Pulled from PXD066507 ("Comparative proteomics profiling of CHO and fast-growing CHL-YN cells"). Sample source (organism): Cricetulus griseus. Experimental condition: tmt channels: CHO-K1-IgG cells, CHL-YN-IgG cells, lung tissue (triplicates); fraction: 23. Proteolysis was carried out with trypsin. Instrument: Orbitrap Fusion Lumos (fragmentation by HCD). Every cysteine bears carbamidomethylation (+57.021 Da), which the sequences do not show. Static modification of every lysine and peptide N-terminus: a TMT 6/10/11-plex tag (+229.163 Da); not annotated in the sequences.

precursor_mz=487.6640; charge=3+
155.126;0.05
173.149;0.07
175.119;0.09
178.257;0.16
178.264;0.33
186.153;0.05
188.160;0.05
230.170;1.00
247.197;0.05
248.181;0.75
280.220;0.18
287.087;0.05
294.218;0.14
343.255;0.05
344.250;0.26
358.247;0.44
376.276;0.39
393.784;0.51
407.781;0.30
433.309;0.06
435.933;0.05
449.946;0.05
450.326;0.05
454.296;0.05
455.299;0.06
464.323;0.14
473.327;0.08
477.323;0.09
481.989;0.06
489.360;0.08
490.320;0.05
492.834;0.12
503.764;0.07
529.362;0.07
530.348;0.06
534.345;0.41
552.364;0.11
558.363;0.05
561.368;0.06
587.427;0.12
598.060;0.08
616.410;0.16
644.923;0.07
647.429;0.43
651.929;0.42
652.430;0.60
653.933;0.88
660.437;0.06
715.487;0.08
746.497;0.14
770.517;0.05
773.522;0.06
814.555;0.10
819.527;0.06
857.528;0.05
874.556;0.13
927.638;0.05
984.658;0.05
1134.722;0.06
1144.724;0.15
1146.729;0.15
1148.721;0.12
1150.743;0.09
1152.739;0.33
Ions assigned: {"230.170": "tag ion", "294.218": "b1²⁺", "358.247": "b2²⁺", "376.276": "y1", "407.781": "b3²⁺", "464.323": "b4²⁺", "477.323": "y2", "481.989": "precursor-NH3³⁺", "492.834": "b5²⁺", "534.345": "y3", "587.427": "b1", "647.429": "y4", "715.487": "b2", "746.497": "y5", "814.555": "b3", "857.528": "y6-NH3", "874.556": "y6", "927.638": "b4", "984.658": "b5"}
Peptide call: KQVLGTK - 0.99
Monoisotopic mass: 1459.9695 Da; Backbone bonds with an ion: 6 of 6; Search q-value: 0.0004; Residues whose order the peaks leave open: none